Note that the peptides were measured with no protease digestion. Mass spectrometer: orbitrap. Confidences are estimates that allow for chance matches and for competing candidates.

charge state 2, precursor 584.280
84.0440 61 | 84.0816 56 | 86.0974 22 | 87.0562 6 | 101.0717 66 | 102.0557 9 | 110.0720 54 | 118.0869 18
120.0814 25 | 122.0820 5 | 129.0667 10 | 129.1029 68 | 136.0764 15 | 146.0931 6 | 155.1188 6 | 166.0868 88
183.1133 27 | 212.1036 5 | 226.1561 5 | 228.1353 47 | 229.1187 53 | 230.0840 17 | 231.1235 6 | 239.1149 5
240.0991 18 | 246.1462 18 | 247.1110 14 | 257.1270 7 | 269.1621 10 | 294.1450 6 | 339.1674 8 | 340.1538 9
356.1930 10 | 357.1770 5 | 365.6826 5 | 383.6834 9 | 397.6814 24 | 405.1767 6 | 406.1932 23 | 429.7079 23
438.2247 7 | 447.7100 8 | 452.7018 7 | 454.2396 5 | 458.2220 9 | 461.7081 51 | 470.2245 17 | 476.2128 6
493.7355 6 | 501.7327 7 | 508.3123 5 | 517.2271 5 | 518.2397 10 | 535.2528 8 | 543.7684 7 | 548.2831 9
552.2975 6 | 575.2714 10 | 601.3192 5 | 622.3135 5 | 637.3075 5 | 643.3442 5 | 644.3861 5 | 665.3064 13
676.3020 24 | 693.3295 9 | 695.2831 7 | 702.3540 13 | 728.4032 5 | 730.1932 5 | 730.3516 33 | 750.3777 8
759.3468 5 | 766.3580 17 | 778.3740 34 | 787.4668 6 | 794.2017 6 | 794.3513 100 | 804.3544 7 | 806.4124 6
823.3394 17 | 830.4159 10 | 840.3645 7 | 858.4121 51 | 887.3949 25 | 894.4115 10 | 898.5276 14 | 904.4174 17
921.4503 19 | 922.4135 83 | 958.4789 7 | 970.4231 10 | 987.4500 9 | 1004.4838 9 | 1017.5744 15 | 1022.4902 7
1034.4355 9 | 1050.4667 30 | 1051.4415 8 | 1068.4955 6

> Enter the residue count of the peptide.
Length: 9 residues.

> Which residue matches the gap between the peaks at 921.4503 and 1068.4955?
The gap is 147.0452, which matches methionine (M) with oxidation, residue mass 147.0354.

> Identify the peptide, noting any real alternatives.
* VM(+15.99)DRFEQQV, high

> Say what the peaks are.
  794.35 b6
  922.41 b7
  101.07 Q immonium
  84.04 E-H2O immonium
  229.12 y2-NH3
  858.41 b7-CH4SO
  461.71 b7^2
  228.14 y2-H2O
  730.35 b6-CH4SO
  1050.47 b8
  183.11 b2-CH4SO
  120.08 F immonium
  397.68 b6^2
  921.45 y7
  246.15 y2
  118.09 y1
  766.36 a6
  904.42 y7-NH3
  247.11 b2
  665.31 b5
  356.19 y3-H2O
  518.24 b4
  575.27 p-H2O^2
  894.41 a7
  1004.48 y8-CH4SO
  102.06 E immonium
  1051.44 y8-NH3
  452.70 b7-H2O^2
  1068.50 y8
  806.41 y6
  405.18 FEQ internal
  357.18 y3-NH3
  517.23 b8-NH3^2
  454.24 b4-CH4SO

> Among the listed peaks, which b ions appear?
b2, b4, b5, b6, b7 and b8.

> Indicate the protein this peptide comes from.
Charged multivesicular body protein 1a (CHMP1A, Q9HD42), residues 111 to 119.

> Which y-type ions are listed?
y1, y2, y6, y7 and y8.

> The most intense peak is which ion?
The ion b6 gives the peak at m/z 794.3513; it corresponds to the first 6 residues (VMDRFE), charge 1+.